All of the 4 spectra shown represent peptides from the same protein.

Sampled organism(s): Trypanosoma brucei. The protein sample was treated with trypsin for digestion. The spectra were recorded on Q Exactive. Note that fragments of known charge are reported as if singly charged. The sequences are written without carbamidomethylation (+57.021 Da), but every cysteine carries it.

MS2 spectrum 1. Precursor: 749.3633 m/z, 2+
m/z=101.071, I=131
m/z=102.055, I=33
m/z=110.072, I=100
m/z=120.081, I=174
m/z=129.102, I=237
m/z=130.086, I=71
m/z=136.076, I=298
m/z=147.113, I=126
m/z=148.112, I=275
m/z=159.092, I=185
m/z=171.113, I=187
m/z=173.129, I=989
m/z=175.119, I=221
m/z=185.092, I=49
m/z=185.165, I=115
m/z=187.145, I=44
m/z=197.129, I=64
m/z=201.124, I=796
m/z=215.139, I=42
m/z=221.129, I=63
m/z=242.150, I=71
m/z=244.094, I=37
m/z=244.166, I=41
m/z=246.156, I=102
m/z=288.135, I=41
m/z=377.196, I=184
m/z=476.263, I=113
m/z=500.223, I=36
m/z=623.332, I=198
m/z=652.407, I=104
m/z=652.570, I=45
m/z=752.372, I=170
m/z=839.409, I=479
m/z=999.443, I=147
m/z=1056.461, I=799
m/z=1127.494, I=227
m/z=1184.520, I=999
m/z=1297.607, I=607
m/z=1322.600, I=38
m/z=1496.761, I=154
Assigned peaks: 102.055 [imm E], 120.081 [imm F], 171.113 [int(LG)], 173.129 [a2], 175.119 [y1], 201.124 [b2], 242.150 [int(LGA)], 246.156 [y2], 377.196 [y3], 476.263 [y4], 500.223 [y8 2+], 623.332 [y5], 752.372 [y6], 839.409 [y7], 999.443 [y8], 1056.461 [y9], 1127.494 [y10], 1184.520 [y11], 1297.607 [y12]
Sequence: TVLGAGCSEFVMAR
Confidence in the match: almost certain

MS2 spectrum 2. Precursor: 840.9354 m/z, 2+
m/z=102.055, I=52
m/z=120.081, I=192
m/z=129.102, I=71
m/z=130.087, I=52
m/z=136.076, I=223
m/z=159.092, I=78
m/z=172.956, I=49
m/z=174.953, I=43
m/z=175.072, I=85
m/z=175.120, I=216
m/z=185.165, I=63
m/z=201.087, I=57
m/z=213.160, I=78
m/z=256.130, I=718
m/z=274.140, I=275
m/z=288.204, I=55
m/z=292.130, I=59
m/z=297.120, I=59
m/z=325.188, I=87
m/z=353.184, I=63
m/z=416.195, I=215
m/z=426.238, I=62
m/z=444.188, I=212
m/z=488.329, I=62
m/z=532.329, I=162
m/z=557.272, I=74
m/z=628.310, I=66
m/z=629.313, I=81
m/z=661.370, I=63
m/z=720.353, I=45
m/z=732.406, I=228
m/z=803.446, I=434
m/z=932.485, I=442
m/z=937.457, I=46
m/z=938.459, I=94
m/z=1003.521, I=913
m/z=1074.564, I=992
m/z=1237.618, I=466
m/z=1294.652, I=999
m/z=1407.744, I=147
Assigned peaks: 102.055 [imm E], 136.076 [imm Y], 175.072 [b2], 175.120 [y1], 185.165 [int(VL-CO)], 201.087 [int(AE)], 213.160 [int(VL)], 256.130 [b3-H2O], 274.140 [b3], 288.204 [y2], 292.130 [int(GYA)], 426.238 [b5-H2O], 532.329 [y4], 661.370 [y5], 732.406 [y6], 803.446 [y7], 932.485 [y8], 1003.521 [y9], 1074.564 [y10], 1237.618 [y11], 1294.652 [y12], 1407.744 [y13]
Sequence: SSVLGYAAEAAEMILR
Confidence in the match: almost certain

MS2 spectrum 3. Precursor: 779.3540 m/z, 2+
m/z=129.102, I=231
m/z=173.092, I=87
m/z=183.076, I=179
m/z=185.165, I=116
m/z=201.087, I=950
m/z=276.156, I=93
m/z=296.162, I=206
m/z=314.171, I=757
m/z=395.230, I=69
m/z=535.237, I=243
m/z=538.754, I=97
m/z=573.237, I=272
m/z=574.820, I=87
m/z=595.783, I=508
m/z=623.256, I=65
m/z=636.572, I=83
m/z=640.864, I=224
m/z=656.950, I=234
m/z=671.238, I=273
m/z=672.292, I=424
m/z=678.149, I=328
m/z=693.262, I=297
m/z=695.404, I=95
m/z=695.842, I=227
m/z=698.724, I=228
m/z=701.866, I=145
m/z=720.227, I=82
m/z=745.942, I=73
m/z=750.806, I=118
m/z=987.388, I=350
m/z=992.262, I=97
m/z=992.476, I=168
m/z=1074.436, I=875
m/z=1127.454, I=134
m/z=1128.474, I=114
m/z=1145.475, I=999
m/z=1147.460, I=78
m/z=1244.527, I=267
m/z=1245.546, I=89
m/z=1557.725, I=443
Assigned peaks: 129.102 [y1-H2O], 173.092 [a2], 183.076 [b2-H2O], 201.087 [b2], 276.156 [y2], 296.162 [b3-H2O], 314.171 [b3], 395.230 [b4-H2O], 535.237 [y5], 573.237 [y11 2+], 672.292 [y6], 987.388 [y9], 1074.436 [y10], 1127.454 [y11-H2O], 1145.475 [y11], 1244.527 [y12]
Sequence: EALVASAEDHGSDEK
Confidence in the match: almost certain

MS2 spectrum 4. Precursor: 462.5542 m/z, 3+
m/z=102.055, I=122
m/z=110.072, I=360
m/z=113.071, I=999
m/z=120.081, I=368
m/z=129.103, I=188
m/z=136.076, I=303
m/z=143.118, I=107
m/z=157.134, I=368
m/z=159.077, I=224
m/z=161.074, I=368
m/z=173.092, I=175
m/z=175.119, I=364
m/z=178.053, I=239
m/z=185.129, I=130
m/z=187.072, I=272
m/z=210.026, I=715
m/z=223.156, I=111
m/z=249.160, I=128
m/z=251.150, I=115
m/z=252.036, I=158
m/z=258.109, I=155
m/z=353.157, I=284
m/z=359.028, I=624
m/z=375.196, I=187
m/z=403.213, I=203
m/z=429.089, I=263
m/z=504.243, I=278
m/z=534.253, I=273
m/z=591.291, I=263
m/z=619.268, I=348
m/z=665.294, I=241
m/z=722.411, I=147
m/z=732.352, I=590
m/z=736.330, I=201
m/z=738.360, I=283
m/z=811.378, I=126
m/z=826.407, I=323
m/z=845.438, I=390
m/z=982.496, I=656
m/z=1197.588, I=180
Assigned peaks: 102.055 [imm E], 110.072 [imm H], 161.074 [a2], 175.119 [y1], 353.157 [int(SQH)], 375.196 [y3], 504.243 [y4], 619.268 [y5], 732.352 [y6], 845.438 [y7], 982.496 [y8], 1197.588 [y10]
Sequence: GMSQHILDEAER
Confidence in the match: almost certain

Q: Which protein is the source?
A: CCT-beta (Tb11.42.0003, Q386W9).

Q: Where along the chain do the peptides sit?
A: EALVASAEDHGSDEK (138-152), GMSQHILDEAER (376-387), TVLGAGCSEFVMAR (405-418), SSVLGYAAEAAEMILR (500-515).

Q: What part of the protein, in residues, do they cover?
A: 11% (57 of 529 residues).